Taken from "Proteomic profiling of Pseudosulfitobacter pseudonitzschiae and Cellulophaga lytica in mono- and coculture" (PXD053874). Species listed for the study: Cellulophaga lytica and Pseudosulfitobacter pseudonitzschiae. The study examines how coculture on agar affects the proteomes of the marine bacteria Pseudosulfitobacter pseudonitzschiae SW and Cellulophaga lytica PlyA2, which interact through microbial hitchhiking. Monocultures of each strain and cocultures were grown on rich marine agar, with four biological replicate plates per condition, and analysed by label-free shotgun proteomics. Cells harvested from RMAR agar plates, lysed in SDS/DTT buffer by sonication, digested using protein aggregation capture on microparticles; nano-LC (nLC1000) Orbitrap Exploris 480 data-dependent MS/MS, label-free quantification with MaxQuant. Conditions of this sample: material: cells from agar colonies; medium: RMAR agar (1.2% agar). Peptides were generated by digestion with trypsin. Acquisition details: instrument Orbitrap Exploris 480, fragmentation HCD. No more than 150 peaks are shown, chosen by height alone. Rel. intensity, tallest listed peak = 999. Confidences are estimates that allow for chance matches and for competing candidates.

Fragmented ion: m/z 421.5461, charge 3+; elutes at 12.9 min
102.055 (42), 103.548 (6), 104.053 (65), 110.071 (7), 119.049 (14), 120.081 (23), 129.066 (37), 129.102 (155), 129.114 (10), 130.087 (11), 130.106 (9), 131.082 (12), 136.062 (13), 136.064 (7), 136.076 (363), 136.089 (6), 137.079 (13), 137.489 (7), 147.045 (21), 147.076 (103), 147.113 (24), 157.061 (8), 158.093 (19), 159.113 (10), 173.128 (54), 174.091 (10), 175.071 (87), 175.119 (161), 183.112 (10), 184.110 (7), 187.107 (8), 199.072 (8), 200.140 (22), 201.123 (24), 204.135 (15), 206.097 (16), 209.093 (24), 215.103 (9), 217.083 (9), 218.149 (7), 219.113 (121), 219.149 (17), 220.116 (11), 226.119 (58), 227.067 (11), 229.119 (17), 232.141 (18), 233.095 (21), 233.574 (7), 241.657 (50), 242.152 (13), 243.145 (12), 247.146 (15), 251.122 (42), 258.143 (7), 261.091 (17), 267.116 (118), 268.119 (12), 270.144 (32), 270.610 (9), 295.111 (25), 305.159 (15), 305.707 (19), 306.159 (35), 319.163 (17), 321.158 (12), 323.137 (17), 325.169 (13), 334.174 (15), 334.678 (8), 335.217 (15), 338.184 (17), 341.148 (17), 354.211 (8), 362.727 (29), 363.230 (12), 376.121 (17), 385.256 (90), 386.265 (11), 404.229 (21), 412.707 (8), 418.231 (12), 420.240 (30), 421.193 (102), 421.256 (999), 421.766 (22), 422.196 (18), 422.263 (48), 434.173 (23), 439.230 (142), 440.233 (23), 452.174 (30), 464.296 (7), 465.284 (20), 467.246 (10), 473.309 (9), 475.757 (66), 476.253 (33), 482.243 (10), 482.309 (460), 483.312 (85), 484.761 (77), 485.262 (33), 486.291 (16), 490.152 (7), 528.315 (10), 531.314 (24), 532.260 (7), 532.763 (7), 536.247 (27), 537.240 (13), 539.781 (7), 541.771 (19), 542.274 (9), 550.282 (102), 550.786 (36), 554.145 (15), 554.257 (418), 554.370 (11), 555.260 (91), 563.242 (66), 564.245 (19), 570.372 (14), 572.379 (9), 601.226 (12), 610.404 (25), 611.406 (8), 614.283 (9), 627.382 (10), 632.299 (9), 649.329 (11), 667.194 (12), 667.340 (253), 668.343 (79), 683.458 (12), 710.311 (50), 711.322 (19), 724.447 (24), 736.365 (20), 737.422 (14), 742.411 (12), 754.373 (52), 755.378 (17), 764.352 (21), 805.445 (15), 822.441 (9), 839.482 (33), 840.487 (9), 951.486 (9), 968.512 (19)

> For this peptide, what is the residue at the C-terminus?
That is arginine (R).

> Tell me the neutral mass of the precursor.
1261.616 Da, the result of (m/z minus 1.00728) times 3.

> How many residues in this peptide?
Residue count: 10.

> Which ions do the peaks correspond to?
y1 +R 175.12; y3 +PI 385.26; y4 +P 482.31; y4++ 241.66; y5 +K 610.40; y5++ 305.71; y6 +N 724.45; y6++ 362.73; y7 +D 839.48; y8 +E 968.51; y8++ 484.76; y9++ +M 550.28; b2 +YM 295.11; y1-NH3 158.09; y4-H2O 464.30; y4-NH3 465.28; y6-NH3++ 354.21; y7-NH3 822.44; y8-NH3 951.49; y8-H2O++ 475.76; y9-NH3++ 541.77; b9-NH3++ 536.25; a2 267.12; int ME-CO 233.10; int NK 243.15; int ME 261.09; imm. E 102.06; imm. M 104.05; imm. R 129.11; imm. Y 136.08; imm. Y isotope 137.08; a2 isotope 268.12; y6++ isotope 363.23; y4 isotope 483.31; y8++ isotope 485.26; y9-NH3++ isotope 542.27; y9++ isotope 550.79; y5 isotope 611.41; y7 isotope 840.49

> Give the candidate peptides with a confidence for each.
YMEDNKPPIR
Estimated confidence: 0.99
Probably co-isolated: SSIDTYR, charge 2, m/z 421.21; its peaks: b2 175.07; y2 338.18; y3 439.23; y4 554.26; y5 667.34; y6 754.37